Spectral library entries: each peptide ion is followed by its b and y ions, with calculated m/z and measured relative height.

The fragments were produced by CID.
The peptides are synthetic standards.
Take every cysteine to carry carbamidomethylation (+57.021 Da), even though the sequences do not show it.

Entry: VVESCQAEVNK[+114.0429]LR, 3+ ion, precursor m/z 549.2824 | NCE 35
(903.388, 2) <b8>|(872.495, 1) <y6>
(774.345, 11) <b7>|(743.452, 3) <y5>
(724.352, 100) <y11^2>|(703.308, 2) <b6>
(659.830, 15) <y10^2>|(644.384, 6) <y4>
(616.314, 5) <y9^2>|(536.299, 3) <y8^2>
(530.341, 2) <y3>|(472.270, 2) <y7^2>
(436.751, 1) <y6^2>|(372.230, 3) <y5^2>
(328.187, 2) <b3>|(288.203, 3) <y2>
(199.144, 11) <b2>

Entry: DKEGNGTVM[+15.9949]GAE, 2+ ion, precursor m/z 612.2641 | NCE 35
(1076.468, 77) <b11>|(1005.431, 11) <b10>
(980.399, 59) <y10>|(948.409, 93) <b9>
(851.356, 32) <y9>|(801.374, 86) <b8>
(794.335, 23) <y8>|(702.305, 41) <b7>
(680.292, 34) <y7>|(623.271, 11) <y6>
(601.258, 18) <b6>|(554.751, 20) <y11^2>
(544.236, 32) <b5>|(538.737, 70) <b11^2>
(522.223, 100) <y5>|(503.219, 18) <b10^2>
(430.193, 7) <b4>|(423.154, 66) <y4>
(373.172, 23) <b3>|(276.119, 36) <y3>
(244.129, 18) <b2>|(219.098, 7) <y2>

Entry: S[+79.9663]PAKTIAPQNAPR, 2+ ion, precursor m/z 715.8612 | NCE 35
(1159.551, 3) <b11>|(1095.627, 12) <y10>
(967.532, 45) <y9>|(866.484, 20) <y8>
(753.400, 43) <y7>|(749.359, 12) <b7>
(682.363, 51) <y6>|(678.322, 8) <b6>
(632.362, 100) <y12^2>|(585.310, 2) <y5>
(583.836, 88) <y11^2>|(580.279, 8) <b11^2>
(565.238, 4) <b5>|(548.317, 62) <y10^2>
(544.760, 2) <b10^2>|(464.190, 6) <b4>
(457.252, 3) <y4>|(343.209, 2) <y3>
(341.685, 1) <y6^2>|(336.096, 5) <b3>
(272.172, 6) <y2>